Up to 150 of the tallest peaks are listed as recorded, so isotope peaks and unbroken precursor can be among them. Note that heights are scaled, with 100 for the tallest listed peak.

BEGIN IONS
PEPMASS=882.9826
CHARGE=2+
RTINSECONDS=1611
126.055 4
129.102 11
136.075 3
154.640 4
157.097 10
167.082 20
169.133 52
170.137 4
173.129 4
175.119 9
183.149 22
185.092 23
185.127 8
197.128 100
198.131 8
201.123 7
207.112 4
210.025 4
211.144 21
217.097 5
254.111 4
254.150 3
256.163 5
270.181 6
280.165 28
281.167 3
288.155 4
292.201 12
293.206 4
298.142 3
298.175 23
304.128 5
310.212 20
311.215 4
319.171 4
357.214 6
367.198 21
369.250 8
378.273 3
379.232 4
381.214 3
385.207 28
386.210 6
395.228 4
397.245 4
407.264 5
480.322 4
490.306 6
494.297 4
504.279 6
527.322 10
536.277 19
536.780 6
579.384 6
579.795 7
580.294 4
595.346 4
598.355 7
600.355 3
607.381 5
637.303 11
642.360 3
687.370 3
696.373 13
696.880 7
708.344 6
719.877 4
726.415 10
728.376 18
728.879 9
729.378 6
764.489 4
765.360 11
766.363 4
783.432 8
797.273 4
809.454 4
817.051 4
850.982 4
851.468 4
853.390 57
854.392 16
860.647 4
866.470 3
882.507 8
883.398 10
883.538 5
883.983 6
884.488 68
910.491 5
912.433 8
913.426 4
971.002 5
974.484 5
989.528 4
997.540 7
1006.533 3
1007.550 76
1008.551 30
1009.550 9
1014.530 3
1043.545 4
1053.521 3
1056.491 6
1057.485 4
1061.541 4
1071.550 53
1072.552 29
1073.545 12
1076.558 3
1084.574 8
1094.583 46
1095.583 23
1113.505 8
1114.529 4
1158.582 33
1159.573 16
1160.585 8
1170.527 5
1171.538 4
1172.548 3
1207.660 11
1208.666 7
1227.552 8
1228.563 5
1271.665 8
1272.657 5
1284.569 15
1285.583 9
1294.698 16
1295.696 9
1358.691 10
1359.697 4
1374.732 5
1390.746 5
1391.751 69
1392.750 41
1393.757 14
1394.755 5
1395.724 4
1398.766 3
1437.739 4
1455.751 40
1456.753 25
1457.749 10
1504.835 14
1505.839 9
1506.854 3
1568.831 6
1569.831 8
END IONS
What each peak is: 185.127 = y1, 256.163 = y2, 369.250 = y3, 527.322 = y5, 598.355 = y6, 726.415 = y7, 1071.550 = y10, 536.277 = y10 2+, 1158.582 = y11, 579.795 = y11 2+, 1271.665 = y12, 1358.691 = y13, 1455.751 = y14, 728.376 = y14 2+, 1568.831 = y15, 197.128 = b2, 310.212 = b3, 407.264 = b4, 494.297 = b5, 607.381 = b6, 809.454 = y8-CH4SO, 910.491 = y9-CH4SO, 1007.550 = y10-CH4SO, 504.279 = y10-CH4SO 2+, 1094.583 = y11-CH4SO, 1207.660 = y12-CH4SO, 1294.698 = y13-CH4SO, 1391.751 = y14-CH4SO, 1437.739 = y14-H2O, 1504.835 = y15-CH4SO, 292.201 = b3-H2O, 169.133 = a2, 579.384 = a6, 850.982 = parent-CH4SO 2+, 280.165 = LPS-H2O internal, 288.155 = SLS internal, 298.175 = LPS internal, 385.207 = PSLS internal, 395.228 = PLPS internal, 595.346 = PLPSLS internal, 170.137 = a2 M+1, 198.131 = b2 M+1, 281.167 = LPS-H2O internal M+1, 293.206 = b3-H2O M+1, 311.215 = b3 M+1, 386.210 = PSLS internal M+1, 536.780 = y10 2+ M+1, 580.294 = y11 2+ M+1, 728.879 = y14 2+ M+1, 729.378 = y14 2+ M+2, 1008.551 = y10-CH4SO M+1, 1009.550 = y10-CH4SO M+2, 1072.552 = y10 M+1, 1095.583 = y11-CH4SO M+1, 1208.666 = y12-CH4SO M+1, 1272.657 = y12 M+1, 1295.696 = y13-CH4SO M+1, 1359.697 = y13 M+1, 1392.750 = y14-CH4SO M+1, 1393.757 = y14-CH4SO M+2, 1394.755 = y14-CH4SO M+3, 1456.753 = y14 M+1, 1457.749 = y14 M+2, 1505.839 = y15-CH4SO M+1, 1506.854 = y15-CH4SO M+2, 1569.831 = y15 M+1
Assignment: VPLPSLSPTM[Oxidation]QAGTIAR[Label:13C(6)15N(4)] - 0.99
PTMs: oxidation on M10 and a heavy SILAC label on R17
Elemental formula: C70[13C]6H131N17[15N]4O24S
Error: +1.5 ppm
Explained intensity: 61%
Cleavages seen: 12 of 16
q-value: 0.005
Organism: Mus musculus
Residues whose order the peaks leave open: V1-P2, P8-M10, G13-T14

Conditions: Species: Mus musculus. Experimental condition: strain: C2C12; material: differentiated myotubes, mitochondrial fraction; treatment: pulsed SILAC heavy arginine and lysine; time: 6 hours labelling. Digestion of the proteins employed trypsin. Fragment spectra were generated by HCD and measured on Q Exactive.